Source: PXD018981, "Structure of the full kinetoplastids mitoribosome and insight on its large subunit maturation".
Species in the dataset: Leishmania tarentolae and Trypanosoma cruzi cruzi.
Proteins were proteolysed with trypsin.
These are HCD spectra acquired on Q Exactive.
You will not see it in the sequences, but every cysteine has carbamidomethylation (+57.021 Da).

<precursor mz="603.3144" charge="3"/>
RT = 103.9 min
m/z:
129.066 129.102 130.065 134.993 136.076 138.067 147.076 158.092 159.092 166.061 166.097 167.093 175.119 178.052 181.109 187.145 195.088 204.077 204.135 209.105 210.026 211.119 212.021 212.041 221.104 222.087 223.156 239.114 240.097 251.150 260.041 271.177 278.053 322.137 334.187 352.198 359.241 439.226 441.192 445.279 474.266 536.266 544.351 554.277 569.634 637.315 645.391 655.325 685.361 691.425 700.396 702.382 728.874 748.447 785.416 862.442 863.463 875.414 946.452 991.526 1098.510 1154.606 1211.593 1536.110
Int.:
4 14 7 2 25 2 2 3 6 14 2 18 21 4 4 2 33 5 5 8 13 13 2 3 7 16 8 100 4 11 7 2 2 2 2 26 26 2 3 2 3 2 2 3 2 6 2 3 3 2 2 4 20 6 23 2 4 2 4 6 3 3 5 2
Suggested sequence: THLSGPLRDEVEDALR
Confidence: high, 99%
Mass error: -0.6 ppm | Matched intensity: 51% | From protein: Pentacotripeptide-repeat region of PRORP domain-containing protein (LtaPh_2904451, A0A640KL19) | Protein positions: 354-369 | Neutral mass: 1806.921 Da | Order not shown by the fragments: G5-R8, D9-E10, V11-E12, A14-L15
Explained peaks:
ion	m/z
y1	175.12
y3	359.24
y4	474.27
y6	702.38
y8	946.45
y12^2+	685.36
y13^2+	728.87
y14^2+	785.42
y15^3+	569.63
b2	239.11
b3	352.20
b4	439.23
y1-NH3	158.09
y2-NH3	271.18
b2-H2O	221.10
b3-H2O	334.19
a2	211.12
internal-HL-CO	223.16
internal-HL	251.15